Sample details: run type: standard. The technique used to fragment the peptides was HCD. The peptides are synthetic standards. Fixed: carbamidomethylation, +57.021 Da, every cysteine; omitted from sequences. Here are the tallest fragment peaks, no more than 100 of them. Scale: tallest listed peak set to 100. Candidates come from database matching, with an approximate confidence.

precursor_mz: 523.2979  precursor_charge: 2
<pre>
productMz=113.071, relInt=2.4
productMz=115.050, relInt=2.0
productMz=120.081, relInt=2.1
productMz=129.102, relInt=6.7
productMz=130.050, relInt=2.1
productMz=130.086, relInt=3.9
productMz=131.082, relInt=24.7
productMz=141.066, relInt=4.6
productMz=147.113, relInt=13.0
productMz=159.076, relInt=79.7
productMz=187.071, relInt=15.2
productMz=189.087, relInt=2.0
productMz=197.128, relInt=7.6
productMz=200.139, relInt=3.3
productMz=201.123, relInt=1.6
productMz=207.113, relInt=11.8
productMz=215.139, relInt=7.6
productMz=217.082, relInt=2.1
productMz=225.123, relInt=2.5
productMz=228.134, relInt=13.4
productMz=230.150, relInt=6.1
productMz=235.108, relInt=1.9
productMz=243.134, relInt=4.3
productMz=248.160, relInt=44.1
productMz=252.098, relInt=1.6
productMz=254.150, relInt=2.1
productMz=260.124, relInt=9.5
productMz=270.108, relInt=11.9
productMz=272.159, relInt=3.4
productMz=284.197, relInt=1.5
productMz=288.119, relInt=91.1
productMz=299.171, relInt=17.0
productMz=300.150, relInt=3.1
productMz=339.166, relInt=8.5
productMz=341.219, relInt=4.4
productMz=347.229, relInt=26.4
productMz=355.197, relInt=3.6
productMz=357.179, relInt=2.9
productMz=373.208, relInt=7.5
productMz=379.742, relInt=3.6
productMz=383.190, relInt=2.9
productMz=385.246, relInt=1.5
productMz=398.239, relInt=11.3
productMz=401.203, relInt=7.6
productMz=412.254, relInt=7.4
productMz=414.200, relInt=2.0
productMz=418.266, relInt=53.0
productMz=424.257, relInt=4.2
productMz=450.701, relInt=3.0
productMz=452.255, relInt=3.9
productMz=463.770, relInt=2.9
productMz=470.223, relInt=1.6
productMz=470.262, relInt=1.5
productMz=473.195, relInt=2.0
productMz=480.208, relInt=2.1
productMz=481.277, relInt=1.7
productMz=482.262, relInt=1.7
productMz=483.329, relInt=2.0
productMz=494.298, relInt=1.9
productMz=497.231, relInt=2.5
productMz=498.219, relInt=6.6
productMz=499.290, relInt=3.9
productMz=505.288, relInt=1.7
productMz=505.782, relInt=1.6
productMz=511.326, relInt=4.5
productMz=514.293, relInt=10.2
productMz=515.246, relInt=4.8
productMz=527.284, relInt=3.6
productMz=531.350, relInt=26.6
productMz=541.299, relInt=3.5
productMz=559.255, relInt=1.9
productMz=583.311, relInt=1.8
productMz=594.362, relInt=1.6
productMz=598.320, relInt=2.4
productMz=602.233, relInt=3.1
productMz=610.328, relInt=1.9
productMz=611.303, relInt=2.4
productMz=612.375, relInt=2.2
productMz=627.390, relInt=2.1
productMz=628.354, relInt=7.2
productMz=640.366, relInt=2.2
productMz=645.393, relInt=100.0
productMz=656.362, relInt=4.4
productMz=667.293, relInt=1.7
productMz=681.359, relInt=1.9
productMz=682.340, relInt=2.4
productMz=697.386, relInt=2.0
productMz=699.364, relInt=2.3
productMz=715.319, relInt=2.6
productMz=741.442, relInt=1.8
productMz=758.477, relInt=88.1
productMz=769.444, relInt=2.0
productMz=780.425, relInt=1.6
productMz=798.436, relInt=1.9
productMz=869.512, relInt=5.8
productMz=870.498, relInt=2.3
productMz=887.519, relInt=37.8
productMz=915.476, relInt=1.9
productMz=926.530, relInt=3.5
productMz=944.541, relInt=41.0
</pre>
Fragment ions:
147.113: y1
248.160: y2
347.229: y3
418.266: y4
531.350: y5
645.393: y6
758.477: y7
379.742: y7++
887.519: y8
944.541: y9
159.076: b2
288.119: b3
401.203: b4
515.246: b5
699.364: b7
798.436: b8
129.102: y1-H2O
130.086: y1-NH3
230.150: y2-H2O
869.512: y8-H2O
870.498: y8-NH3
926.530: y9-H2O
463.770: y9-H2O++
141.066: b2-H2O
270.108: b3-H2O
383.190: b4-H2O
497.231: b5-H2O
498.219: b5-NH3
611.303: b6-NH3
681.359: b7-H2O
682.340: b7-NH3
780.425: b8-H2O
131.082: a2
260.124: a3
373.208: a4
514.293: p-H2O++
187.071: internal-GE
200.139: internal-IN-CO
201.123: internal-VT
215.139: internal-EI-CO
225.123: internal-EI-H2O
228.134: internal-IN
243.134: internal-EI
254.150: internal-AVT-H2O
272.159: internal-AVT
284.197: internal-IAV
299.171: internal-NIA
339.166: internal-EIN-H2O
341.219: internal-INI
357.179: internal-EIN
385.246: internal-IAVT
398.239: internal-NIAV
412.254: internal-INIA
414.200: internal-GEIN
470.262: internal-EINI
Rank 1: TGEINIAVTK
Posterior probability: 99%
Close rivals: none
Modifications: none
Chemical formula: C45H80N12O16
Theoretical neutral mass: 1044.5815 Da
Precursor mass error: -0.3 ppm
Explained intensity: 87%
Bond coverage: 9 of 9
Precursor neutral mass: 1044.581 Da